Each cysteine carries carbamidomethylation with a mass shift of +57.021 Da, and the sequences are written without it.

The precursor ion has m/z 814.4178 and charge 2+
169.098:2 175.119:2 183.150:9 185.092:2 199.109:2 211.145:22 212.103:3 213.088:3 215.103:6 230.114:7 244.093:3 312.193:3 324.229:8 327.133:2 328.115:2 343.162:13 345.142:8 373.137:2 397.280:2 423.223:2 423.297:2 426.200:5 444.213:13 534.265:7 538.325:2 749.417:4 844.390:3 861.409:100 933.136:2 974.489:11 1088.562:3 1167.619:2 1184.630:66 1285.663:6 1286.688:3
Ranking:
1. VDQTPLIPTESGTGGR: fairly confident, 90%
PTMs: none
Theoretical neutral mass: 1626.8213 Da
Explained intensity: 89%
Backbone bonds with an ion: 7 of 15
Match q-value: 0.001
Protein: Uncharacterized protein (THAPSDRAFT_24882, B8CCK8)
Position in protein: 103-118
Neutral mass: 1626.821 Da
Ion assignments:
175.119 → y1
183.150 → internal-PL-CO
199.109 → internal-TP
211.145 → internal-PL
212.103 → internal-QT-H2O
215.103 → b2
230.114 → internal-QT
244.093 → internal-DQ
312.193 → internal-TPL
324.229 → internal-PLI
327.133 → internal-DQT-H2O
343.162 → b3
345.142 → internal-DQT
426.200 → b4-H2O
444.213 → b4
534.265 → y6
749.417 → b7-H2O
861.409 → y9
974.489 → y10
1184.630 → y12

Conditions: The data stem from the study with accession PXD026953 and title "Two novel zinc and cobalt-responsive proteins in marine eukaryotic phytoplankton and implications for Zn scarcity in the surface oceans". Experimental condition: organism: Thalassiosira pseudonana; strain: CCMP1335; material: whole cells; treatment: cobalt added (no zinc); time: log phase; medium: EDTA-buffered trace metal seawater medium. Digest: trypsin. These spectra were measured on Q Exactive.